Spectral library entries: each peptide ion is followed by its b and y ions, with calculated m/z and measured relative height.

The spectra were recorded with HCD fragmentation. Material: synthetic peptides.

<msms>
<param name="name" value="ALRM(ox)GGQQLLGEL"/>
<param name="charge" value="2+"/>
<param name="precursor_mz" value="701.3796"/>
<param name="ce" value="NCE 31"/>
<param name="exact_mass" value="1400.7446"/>
<mz>429.716 486.258 971.509 858.425 1084.593 730.366 132.102 431.250 1141.615 318.166 542.800 261.145 571.311 185.128 635.832 1270.657 341.230 365.687 602.308 488.265</mz>
<intensity>999 781 636 490 400 218 200 164 164 127 127 109 109 73 73 73 54 54 54 36</intensity>
<ion>"b8^2" "b9^2" "b9" "b8" "b10" "b7" "y1" "y4" "b11" "y3" "b10^2" "y2" "b11^2" "b2" "b12^2" "b12" "b3" "b7^2" "b6" "b4"</ion>
</msms>

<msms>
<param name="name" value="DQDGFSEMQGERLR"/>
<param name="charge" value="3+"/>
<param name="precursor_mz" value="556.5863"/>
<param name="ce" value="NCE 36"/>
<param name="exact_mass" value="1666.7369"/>
<mz>655.320 553.275 712.833 445.237 175.119 244.093 626.809 509.759 444.304 288.203 630.368 315.688 379.717 222.656 359.120 758.427 889.467</mz>
<intensity>999 709 649 300 250 230 200 180 60 50 50 40 40 20 20 20 20</intensity>
<ion>"y11^2" "y9^2" "y12^2" "y7^2" "y1" "b2" "y10^2" "y8^2" "y3" "y2" "y5" "y5^2" "y6^2" "y3^2" "b3" "y6" "y7"</ion>
</msms>

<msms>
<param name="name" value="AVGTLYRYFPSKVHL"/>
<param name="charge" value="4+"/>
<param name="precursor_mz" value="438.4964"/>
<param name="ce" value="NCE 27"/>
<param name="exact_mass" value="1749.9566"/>
<mz>527.624 680.409 711.898 437.240 655.356 340.708 269.161 171.113 583.356 474.935 790.933 508.617 368.229 132.102 762.422 496.324 573.825 414.242 560.647 827.477 990.541 228.134</mz>
<intensity>999 949 739 649 629 609 569 480 240 230 210 190 130 110 80 70 70 50 50 30 20 10</intensity>
<ion>"y13^3" "y6" "y11^2" "y10^3" "y10^2" "y6^2" "y2" "b2" "y5" "y11^3" "y13^2" "y12^3" "y3" "y1" "y12^2" "y4" "y9^2" "y7^2" "y14^3" "y7" "y8" "b3"</ion>
</msms>

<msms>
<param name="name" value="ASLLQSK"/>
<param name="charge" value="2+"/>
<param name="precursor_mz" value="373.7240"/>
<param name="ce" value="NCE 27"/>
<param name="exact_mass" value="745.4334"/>
<mz>475.287 588.372 675.404 159.076 362.203 234.145 147.113 294.689 272.160 338.205</mz>
<intensity>999 819 579 410 370 310 220 110 60 30</intensity>
<ion>"y4" "y5" "y6" "b2" "y3" "y2" "y1" "y5^2" "b3" "y6^2"</ion>
</msms>

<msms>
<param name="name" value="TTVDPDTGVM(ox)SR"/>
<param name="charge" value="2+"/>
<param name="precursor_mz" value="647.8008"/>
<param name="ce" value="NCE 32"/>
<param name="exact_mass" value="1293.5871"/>
<mz>878.404 203.103 439.705 993.431 666.324 417.198 781.351 1092.499 565.276 497.219 409.186 508.255 262.151 302.171</mz>
<intensity>999 400 360 340 250 130 130 130 110 60 30 30 20 10</intensity>
<ion>"y8" "b2" "y8^2" "y9" "y6" "b4" "y7" "y10" "y5" "y9^2" "y3" "y4" "y2" "b3"</ion>
</msms>

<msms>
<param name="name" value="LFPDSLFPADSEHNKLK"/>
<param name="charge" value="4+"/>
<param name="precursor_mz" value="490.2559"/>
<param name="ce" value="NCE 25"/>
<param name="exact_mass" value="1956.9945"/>
<mz>569.796 380.200 673.356 566.621 643.330 521.270 560.271 429.223 261.160 485.751 147.113 473.239 743.388 260.197 428.238 639.394 800.902 970.495 820.424 855.468 1041.532</mz>
<intensity>999 280 190 180 140 80 70 60 50 40 30 30 30 20 20 20 20 20 10 10 10</intensity>
<ion>"y10^2" "y10^3" "b6" "y15^3" "y11^2" "y9^2" "b5" "y11^3" "b2" "y8^2" "y1" "b4" "y13^2" "y2" "y7^2" "y5" "y14^2" "y8" "b7" "y7" "y9"</ion>
</msms>

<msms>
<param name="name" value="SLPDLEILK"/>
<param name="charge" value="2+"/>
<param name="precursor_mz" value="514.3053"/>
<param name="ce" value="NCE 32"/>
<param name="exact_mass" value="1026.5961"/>
<mz>414.247 827.487 730.435 615.408 201.123 147.113 373.281 260.197 502.324</mz>
<intensity>999 500 220 160 140 80 60 50 40</intensity>
<ion>"y7^2" "y7" "y6" "y5" "b2" "y1" "y3" "y2" "y4"</ion>
</msms>

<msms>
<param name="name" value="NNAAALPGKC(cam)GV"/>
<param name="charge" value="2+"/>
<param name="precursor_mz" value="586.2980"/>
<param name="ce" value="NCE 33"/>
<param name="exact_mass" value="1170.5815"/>
<mz>617.308 229.093 300.130 730.392 371.167 442.204 872.466 801.429 463.233 335.138 520.255 943.503 555.289 309.157</mz>
<intensity>999 310 290 160 110 90 80 70 60 50 50 40 20 10</intensity>
<ion>"y6" "b2" "b3" "y7" "b4" "b5" "y9" "y8" "y4" "y3" "y5" "y10" "b6" "y6^2"</ion>
</msms>

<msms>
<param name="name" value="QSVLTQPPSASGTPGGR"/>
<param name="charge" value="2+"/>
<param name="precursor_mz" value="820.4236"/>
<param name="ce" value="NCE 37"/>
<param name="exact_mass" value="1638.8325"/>
<mz>983.490 315.166 1212.597 886.438 386.215 216.098 492.249 1111.549 1325.681 631.316 789.385 428.250 544.284 702.353 175.119 443.723 487.262 1424.749</mz>
<intensity>999 170 160 150 120 110 110 90 80 50 50 30 30 30 20 20 20 10</intensity>
<ion>"y11" "b3" "y13" "y10" "y4" "b2" "y11^2" "y12" "y14" "y7" "y9" "b4" "y6" "y8" "y1" "y10^2" "y5" "y15"</ion>
</msms>

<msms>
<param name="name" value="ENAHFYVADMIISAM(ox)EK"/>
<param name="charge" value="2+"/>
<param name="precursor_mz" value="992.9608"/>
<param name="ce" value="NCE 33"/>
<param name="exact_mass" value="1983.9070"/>
<mz>452.189 581.260 599.257 762.321 1386.664 861.389 1047.453 1178.494 694.344 147.113 423.191 1223.601 1124.533 1291.578 835.899 1533.733 1053.495 276.155 1404.662 589.750 807.428 938.469 932.426 244.093 315.130 524.230 646.292</mz>
<intensity>999 776 648 563 446 414 340 340 308 287 255 244 234 213 181 181 170 159 138 128 117 117 106 96 96 96 96</intensity>
<ion>"b4" "y5" "b5" "b6" "y12" "b7" "b9" "b10" "y6" "y1" "y3" "y11" "y10" "b11" "y14^2" "y13" "y9" "y2" "b12" "b10^2" "y7" "y8" "b8" "b2" "b3" "b9^2" "b11^2"</ion>
</msms>